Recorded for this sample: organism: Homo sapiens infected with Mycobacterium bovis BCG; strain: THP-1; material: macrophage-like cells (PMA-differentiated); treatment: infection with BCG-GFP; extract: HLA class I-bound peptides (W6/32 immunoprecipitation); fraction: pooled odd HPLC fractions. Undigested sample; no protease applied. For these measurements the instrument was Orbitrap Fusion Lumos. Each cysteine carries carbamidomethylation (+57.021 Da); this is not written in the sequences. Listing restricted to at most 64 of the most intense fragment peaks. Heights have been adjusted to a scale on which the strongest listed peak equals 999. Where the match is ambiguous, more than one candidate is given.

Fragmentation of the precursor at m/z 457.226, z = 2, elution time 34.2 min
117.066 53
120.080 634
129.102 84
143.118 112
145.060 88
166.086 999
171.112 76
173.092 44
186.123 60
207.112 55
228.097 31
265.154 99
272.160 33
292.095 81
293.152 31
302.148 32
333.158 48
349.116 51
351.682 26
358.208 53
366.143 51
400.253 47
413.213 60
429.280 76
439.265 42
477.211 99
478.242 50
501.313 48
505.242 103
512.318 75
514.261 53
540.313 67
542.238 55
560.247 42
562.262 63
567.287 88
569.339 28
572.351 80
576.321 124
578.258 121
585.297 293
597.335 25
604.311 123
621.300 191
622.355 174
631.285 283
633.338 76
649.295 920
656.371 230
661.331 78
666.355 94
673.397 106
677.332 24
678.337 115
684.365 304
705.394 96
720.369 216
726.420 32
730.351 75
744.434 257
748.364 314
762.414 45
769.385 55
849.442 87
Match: SGM[Oxidation]GKTAVF [firm, 99%]
Formula: C39H64N10O13S | Theoretical neutral mass: 912.4375 Da | Cleavages seen: 7 of 8 | Measured neutral mass: 912.437 Da
Matched peaks:
| m/z | ion |
|---|---|
| 117.066 | a2 |
| 120.080 | imm. F |
| 143.118 | int. AV-CO |
| 145.060 | b2 |
| 166.086 | y1 |
| 171.112 | int. AV |
| 173.092 | int. TA |
| 186.123 | int. GK |
| 228.097 | b3-CH4SO |
| 265.154 | y2 |
| 272.160 | int. TAV |
| 292.095 | b3 |
| 333.158 | int. M[Oxidation]GK |
| 349.116 | b4 |
| 358.208 | int. GKTA |
| 400.253 | int. KTAV |
| 413.213 | b5-CH4SO |
| 477.211 | b5 |
| 514.261 | b6-CH4SO |
| 560.247 | b6-H2O |
| 578.258 | b6 |
| 585.297 | b7-CH4SO |
| 621.300 | a7 |
| 622.355 | y6 |
| 631.285 | b7-H2O |
| 649.295 | b7 |
| 684.365 | b8-CH4SO |
| 705.394 | y7-CH4SO |
| 720.369 | a8 |
| 730.351 | b8-H2O |
| 748.364 | b8 |
| 762.414 | y8-CH4SO |
| 769.385 | y7 |